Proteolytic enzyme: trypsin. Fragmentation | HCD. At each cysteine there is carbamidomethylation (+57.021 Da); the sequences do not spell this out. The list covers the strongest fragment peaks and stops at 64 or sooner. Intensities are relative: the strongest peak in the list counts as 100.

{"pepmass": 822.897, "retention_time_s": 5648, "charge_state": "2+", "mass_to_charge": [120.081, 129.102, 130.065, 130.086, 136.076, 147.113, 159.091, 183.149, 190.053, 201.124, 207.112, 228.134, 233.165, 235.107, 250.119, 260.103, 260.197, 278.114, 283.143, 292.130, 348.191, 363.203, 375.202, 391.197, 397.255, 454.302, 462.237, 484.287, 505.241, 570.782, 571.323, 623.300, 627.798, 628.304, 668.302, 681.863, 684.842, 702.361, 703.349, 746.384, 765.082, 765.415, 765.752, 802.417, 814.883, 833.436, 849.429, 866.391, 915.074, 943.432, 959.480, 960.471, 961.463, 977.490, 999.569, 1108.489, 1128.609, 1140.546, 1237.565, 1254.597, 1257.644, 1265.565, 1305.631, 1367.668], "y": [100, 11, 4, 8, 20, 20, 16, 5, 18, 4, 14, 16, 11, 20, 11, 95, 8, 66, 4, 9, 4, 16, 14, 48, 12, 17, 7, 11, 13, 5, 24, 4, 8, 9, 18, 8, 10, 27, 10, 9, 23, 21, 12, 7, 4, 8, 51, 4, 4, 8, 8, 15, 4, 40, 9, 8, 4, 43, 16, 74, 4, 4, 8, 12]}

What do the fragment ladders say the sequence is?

The precursor at m/z 822.897, charge 2+, has a neutral mass of 1643.779 Da.

y ions, from the C-terminus, starting at water plus a proton (19.018):
y1 147.113: +128.095 = K
y2 260.197: +113.084 = L/I
y3 397.255: +137.058 = H
y4 484.287: +87.032 = S
y5 571.323: +87.036 = S
y6 702.361: +131.038 = M
y7 849.429: +147.068 = F
y8 977.490: +128.061 = Q
y9 1140.546: +163.056 = Y
y10 1254.597: +114.051 = N
y11 1367.668: +113.071 = L/I
Step from the final y ion to the whole peptide (MH+): 277.12 = possibly N + Y

b series, N-terminal end first, starting from the mass of a proton (1.007):
b2 278.114: +277.107 = possibly N + Y
b3 391.197: +113.083 = L/I
b4 505.241: +114.044 = N
b5 668.302: +163.061 = Y
b7 943.432: +275.130 = possibly F + Q, or K + M(+15.99)

What the steps support is (277.107 Da)LNYQFMSSHLK; they leave the rest open. Each L may be isoleucine.

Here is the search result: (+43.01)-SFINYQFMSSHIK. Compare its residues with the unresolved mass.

277.107 Da is (+43.01)-SF, whose residues add up to 277.106.
Its calculated mass is 1643.777 Da, and the precursor gives 1643.779.

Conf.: firm, 99%
Annotated peaks: 120.08 Imm-F; 260.10 b2-H2O; 1254.60 y10; 278.11 b2; 849.43 y7; 391.20 b3; 1140.55 y9; 977.49 y8; 702.36 y6; 571.32 y5; 147.11 y1; 136.08 Imm-Y; 668.30 b5; 363.20 a3; 1237.57 y10-NH3; 228.13 internal-IN; 960.47 y8-NH3; 375.20 internal-FIN; 505.24 b4; 1367.67 y11; 397.26 y3; 129.10 y1-H2O; 250.12 a2; 484.29 y4; 292.13 internal-YQ; 628.30 y10++ 13C; 260.20 y2; 627.80 y10++; 943.43 b7; 959.48 y8-H2O; 130.09 y1-NH3; 570.78 y9++